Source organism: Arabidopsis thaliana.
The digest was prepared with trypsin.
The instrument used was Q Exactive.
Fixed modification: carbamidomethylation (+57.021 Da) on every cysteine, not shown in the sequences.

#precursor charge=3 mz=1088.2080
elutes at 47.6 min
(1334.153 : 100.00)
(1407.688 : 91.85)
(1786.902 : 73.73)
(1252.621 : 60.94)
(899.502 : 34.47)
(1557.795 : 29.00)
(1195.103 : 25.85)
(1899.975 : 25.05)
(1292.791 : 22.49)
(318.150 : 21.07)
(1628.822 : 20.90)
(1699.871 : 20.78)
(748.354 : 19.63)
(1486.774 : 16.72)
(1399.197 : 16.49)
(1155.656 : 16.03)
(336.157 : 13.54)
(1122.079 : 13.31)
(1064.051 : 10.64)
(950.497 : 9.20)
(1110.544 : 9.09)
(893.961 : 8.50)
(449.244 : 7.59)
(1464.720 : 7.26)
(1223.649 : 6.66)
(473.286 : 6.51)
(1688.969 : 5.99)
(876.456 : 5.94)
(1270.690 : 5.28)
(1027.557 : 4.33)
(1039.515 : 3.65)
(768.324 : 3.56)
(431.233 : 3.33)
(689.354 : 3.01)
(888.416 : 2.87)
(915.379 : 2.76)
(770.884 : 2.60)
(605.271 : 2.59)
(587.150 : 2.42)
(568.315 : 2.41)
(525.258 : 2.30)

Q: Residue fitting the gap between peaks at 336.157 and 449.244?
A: The distance between the peaks is 113.087, which fits the residue mass of leucine or isoleucine (L/I), 113.084.

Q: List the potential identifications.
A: STFLFYDFDNLISAAASEDKQPLTDLANR (99%)

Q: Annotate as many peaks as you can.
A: [(473.286, "y4"), (689.354, "y6"), (899.502, "y8"), (1027.557, "y9"), (1155.656, "y10"), (1270.690, "y11"), (1486.774, "y13"), (1557.795, "y14"), (1628.822, "y15"), (1699.871, "y16"), (1786.902, "y17"), (893.961, "y17^2"), (1899.975, "y18"), (950.497, "y18^2"), (1064.051, "y20^2"), (1195.103, "y22^2"), (1252.621, "y23^2"), (1334.153, "y24^2"), (1407.688, "y25^2"), (336.157, "b3"), (449.244, "b4"), (770.884, "y14-17^2"), (318.150, "b3-18"), (431.233, "b4-18")]

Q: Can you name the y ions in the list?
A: y4, y6, y8, y9, y10, y11, y13, y14, y15, y16, y17, y18, y20, y22, y23, y24 and y25.